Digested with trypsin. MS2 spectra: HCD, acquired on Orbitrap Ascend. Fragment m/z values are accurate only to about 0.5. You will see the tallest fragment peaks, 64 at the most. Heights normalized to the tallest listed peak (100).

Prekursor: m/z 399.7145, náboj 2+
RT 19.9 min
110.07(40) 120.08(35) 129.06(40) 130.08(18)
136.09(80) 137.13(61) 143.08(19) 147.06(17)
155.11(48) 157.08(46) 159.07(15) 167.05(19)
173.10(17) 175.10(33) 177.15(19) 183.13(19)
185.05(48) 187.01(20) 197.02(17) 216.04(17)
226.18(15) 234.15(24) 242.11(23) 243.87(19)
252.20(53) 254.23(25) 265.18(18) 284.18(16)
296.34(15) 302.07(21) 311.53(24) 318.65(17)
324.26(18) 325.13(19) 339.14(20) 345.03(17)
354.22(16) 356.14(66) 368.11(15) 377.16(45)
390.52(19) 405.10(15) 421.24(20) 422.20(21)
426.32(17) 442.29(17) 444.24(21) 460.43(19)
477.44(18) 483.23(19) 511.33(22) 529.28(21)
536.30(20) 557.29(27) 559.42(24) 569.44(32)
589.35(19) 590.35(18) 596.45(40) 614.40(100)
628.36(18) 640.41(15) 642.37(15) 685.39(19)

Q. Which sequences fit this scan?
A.
* SPGFASPK[Label:13C(6)15N(2)] [confident, 99%]

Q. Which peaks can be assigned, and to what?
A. 120.08 [imm F], 155.11 [y1+], 157.08 [a2+], 167.05 [b2-H2O+], 185.05 [b2+], 234.15 [y2-H2O+], 242.11 [b3+], 252.20 [y2+], 339.14 [y3+], 356.14 [y7++], 529.28 [b6-H2O+], 557.29 [y5+], 614.40 [y6+]